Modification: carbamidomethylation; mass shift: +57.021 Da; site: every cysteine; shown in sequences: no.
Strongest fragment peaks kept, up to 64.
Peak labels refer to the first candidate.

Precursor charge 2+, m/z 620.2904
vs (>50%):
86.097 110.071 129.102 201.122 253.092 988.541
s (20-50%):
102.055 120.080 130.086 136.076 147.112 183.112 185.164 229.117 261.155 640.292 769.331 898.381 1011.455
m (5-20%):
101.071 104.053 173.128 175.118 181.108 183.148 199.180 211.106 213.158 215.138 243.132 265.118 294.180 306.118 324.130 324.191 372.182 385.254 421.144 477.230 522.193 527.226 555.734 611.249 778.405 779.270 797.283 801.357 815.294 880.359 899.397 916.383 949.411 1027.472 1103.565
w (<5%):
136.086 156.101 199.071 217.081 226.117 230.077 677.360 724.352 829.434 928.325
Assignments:
86.097,imm(L/I)
102.055,a1
129.102,y1-H2O
130.086,y1-NH3
136.076,imm(Y)
147.112,y1
201.122,a2
211.106,b2-H2O
229.117,b2
261.155,y2
324.191,b3-H2O
477.230,y4
640.292,y5
769.331,y6
880.359,y7-H2O
898.381,y7
1011.455,y8
Matches:
* EVLEEYSENK, very high
Elemental formula: C53H82N12O22
Calculated mass: 1238.5667 Da
Intensity explained: 44%
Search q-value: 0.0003
Source protein: Dynamin-like GTPase OPA1, mitochondrial (MEDL_40727, A0A8S3TBF0)
Protein positions: 665-674
Protein's organism: Mytilus edulis
Likely interfering peptide: EGHDTMSGMFK (2+, m/z 620.26): y2 294.180, b3 324.130, y7 801.357, b8 815.294, y8 916.383

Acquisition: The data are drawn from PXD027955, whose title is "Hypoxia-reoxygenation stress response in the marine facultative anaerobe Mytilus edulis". The analysed material came from Mytilus edulis. The sample: material: digestive gland mitochondria; extract: phosphoprotein enrichment; treatment: hypoxia-reoxygenation (10 min anoxia, 15 min reoxygenation). enzyme=trypsin. The instrument used was Q Exactive.